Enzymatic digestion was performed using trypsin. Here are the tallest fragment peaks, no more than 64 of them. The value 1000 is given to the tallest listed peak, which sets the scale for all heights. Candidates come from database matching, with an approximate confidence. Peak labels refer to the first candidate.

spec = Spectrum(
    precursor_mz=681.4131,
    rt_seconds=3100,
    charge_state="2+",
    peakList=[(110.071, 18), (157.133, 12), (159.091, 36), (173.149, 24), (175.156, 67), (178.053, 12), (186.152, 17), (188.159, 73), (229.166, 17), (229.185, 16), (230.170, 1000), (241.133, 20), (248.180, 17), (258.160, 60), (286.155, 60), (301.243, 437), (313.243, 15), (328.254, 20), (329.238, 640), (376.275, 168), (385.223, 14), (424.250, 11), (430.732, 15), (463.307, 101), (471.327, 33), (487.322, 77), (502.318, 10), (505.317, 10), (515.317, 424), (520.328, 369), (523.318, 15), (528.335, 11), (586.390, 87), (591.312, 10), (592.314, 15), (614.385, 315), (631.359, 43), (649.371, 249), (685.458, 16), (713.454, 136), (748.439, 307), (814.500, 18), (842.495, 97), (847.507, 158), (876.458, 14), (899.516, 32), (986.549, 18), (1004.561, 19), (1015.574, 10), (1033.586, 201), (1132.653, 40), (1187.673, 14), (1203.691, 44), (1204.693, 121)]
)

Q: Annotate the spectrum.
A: tag ion (230.170), b(1) (329.238), a(1) (301.243), b(2) (515.317), y(3) (520.328), b(3) (614.385), y(5) (748.439), y(4) (649.371), y(7) (1033.586), y(1) (376.275), y(6) (847.507), b(4) (713.454), y(2) (463.307), b(5) (842.495), a(3) (586.390), a(2) (487.322), internal-WV (286.155), internal-WV-28 (258.160), y(4)-18 (631.359), imm W (159.091), b(6) (899.516), b(7) (986.549), a(5) (814.500), a(4) (685.458), internal-WVV (385.223), y(7)-18 (1015.574), y(3)-18 (502.318)

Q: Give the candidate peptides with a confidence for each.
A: (+229.16)-VWVVEGSK(+229.16) (0.99)

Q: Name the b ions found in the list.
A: b1, b2, b3, b4, b5, b6 and b7.